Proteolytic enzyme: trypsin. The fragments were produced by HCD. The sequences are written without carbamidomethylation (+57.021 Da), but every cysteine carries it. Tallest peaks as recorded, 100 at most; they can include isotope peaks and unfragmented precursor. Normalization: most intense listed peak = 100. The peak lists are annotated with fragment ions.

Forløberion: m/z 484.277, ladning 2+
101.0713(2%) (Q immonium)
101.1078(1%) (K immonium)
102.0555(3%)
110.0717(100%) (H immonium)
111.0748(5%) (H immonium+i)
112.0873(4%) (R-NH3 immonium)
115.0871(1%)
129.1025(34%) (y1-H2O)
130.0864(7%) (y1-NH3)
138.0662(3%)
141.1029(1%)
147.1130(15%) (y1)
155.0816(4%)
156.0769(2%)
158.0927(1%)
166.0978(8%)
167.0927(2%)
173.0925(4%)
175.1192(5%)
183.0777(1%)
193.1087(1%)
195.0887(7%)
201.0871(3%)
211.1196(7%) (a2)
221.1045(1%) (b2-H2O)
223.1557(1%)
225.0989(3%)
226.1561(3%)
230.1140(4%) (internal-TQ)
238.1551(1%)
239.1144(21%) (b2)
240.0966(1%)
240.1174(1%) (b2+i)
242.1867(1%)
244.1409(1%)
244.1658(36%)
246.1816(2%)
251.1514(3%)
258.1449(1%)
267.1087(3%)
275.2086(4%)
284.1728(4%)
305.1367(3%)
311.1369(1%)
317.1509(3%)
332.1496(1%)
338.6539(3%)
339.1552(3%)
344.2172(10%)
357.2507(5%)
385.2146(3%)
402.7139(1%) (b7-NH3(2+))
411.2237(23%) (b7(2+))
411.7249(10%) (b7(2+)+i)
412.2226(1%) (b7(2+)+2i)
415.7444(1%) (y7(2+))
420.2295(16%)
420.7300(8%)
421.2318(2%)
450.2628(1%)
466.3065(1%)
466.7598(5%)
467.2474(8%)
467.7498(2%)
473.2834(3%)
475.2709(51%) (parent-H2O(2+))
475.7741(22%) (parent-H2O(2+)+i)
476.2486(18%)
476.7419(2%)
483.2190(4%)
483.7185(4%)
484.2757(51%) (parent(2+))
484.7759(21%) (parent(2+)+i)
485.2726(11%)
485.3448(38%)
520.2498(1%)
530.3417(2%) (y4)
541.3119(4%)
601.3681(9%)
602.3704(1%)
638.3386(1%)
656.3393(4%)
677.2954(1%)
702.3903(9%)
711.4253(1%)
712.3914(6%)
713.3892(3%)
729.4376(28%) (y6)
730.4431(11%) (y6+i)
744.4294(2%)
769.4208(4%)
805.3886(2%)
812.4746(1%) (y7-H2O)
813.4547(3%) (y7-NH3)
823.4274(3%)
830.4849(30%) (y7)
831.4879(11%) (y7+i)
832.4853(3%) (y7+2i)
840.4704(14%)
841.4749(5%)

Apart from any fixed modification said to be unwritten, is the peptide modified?
The answer is no.

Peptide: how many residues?
Number of residues: 8.

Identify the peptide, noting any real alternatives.
HTQALNRK - near certain, 99%

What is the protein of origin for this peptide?
Early endosome antigen 1 (EEA1, Q15075), residues 1341 to 1348.

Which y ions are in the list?
y1, y4, y6 and y7.

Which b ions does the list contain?
b2 and b7.